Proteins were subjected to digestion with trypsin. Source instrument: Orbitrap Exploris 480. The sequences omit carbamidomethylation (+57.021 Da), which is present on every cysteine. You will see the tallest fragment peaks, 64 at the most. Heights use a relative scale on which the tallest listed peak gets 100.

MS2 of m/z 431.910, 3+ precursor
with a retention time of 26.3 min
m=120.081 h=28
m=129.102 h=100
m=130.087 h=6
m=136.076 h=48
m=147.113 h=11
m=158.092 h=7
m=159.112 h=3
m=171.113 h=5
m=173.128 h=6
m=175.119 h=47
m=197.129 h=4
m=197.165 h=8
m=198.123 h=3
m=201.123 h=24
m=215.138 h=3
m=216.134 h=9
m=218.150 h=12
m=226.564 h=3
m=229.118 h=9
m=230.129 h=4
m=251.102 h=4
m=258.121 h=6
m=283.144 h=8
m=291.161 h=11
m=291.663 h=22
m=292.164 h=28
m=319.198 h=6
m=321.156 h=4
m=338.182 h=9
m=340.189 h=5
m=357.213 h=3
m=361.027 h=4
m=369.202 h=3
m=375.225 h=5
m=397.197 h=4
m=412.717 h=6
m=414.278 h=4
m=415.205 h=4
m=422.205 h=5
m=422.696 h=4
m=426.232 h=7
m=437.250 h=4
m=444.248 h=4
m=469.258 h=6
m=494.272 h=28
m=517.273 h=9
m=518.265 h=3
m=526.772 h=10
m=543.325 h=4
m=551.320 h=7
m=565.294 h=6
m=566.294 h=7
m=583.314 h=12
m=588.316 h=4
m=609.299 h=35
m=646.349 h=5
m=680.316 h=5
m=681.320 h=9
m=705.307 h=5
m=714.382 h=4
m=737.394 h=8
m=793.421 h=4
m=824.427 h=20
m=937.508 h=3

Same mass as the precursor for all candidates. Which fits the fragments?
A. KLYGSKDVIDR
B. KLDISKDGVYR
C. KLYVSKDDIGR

B. The counts of b and y ions that match are 3 for A, 14 for B and 3 for C.

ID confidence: near certain
Peak annotations:
136.08  imm. Y
158.09  y1-17
175.12  y1
321.16  y2-17
338.18  y2
340.19  b3-17
357.21  b3
369.20  y6(2+)
412.72  y7(2+)
426.23  p-17(3+)
437.25  y3
444.25  int. DISK
469.26  y8(2+)
494.27  y4
526.77  y9(2+)
583.31  y10(2+)
609.30  y5
737.39  y6
824.43  y7
937.51  y8